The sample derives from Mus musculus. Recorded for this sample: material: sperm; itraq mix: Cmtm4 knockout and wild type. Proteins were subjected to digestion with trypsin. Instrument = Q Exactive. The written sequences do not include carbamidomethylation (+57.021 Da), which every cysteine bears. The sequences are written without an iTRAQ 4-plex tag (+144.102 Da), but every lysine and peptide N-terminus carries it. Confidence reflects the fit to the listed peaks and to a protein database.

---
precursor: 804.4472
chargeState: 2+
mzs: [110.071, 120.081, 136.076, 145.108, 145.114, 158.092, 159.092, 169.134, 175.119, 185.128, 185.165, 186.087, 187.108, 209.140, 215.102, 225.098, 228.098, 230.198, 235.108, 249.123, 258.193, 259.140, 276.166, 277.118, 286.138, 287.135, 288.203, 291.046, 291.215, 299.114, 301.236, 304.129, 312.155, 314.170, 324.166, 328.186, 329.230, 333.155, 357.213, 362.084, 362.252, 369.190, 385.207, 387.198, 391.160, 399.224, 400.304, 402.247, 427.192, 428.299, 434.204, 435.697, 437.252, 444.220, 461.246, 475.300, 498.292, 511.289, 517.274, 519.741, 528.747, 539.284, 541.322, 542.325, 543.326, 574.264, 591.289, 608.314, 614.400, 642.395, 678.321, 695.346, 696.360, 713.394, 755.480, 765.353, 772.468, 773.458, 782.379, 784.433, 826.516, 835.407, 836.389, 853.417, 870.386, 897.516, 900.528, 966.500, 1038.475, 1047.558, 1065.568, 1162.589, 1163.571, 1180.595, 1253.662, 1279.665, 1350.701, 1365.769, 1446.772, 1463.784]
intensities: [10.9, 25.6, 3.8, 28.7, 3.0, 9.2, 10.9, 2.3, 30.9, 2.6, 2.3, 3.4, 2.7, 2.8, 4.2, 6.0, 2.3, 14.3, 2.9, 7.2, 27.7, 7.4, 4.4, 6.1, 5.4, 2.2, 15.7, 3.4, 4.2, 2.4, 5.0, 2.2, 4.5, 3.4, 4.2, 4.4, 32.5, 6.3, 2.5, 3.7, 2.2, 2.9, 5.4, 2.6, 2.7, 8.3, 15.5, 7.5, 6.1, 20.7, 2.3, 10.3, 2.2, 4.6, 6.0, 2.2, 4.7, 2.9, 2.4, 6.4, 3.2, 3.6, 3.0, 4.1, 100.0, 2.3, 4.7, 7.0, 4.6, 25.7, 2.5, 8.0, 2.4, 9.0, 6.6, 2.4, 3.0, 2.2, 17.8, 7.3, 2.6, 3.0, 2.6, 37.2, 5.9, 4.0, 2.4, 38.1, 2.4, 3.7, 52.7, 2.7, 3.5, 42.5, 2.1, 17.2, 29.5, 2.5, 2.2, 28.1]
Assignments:
175.119,y1 +R
276.166,y2 +T
461.246,y4 +GQ
608.314,y5 +F
695.346,y6 +S
782.379,y7 +S
853.417,y8 +A
966.500,y9 +I
1065.568,y10 +V
1180.595,y11 +D
1279.665,y12 +V
1350.701,y13 +A
258.193,b1 +L
329.230,b2 +A
428.299,b3 +V
543.326,b4 +D
642.395,b5 +V
755.480,b6 +I
826.516,b7 +A
158.092,y1-NH3
259.140,y2-NH3
387.198,y3-NH3
444.220,y4-NH3
591.289,y5-NH3
678.321,y6-NH3
765.353,y7-NH3
835.407,y8-H2O
836.389,y8-NH3
1047.558,y10-H2O
1162.589,y11-H2O
1163.571,y11-NH3
230.198,a1
301.236,a2
400.304,a3
614.400,a5
185.128,int IA
186.087,int GQ
187.108,int VD-CO
215.102,int VD
235.108,int SF
286.138,int AVD
287.135,int GQT
314.170,int VDV
328.186,int DVI
333.155,int FGQ
385.207,int AVDV
399.224,int DVIA
434.204,int FGQT
120.081,imm(F)
145.108,intact tag
Best hit: LAVDVIASSFGQTR [99%]
Mods: only the fixed ones
Elemental formula: C68[13C]3H118N19[15N]O22
Monoisotopic mass: 1606.8801 Da
Precursor mass error: -0.1 ppm
Bonds covered: 12 of 13
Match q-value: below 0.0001
Observed mass: 1606.880 Da
Order not fixed by the main ion series: G11-Q12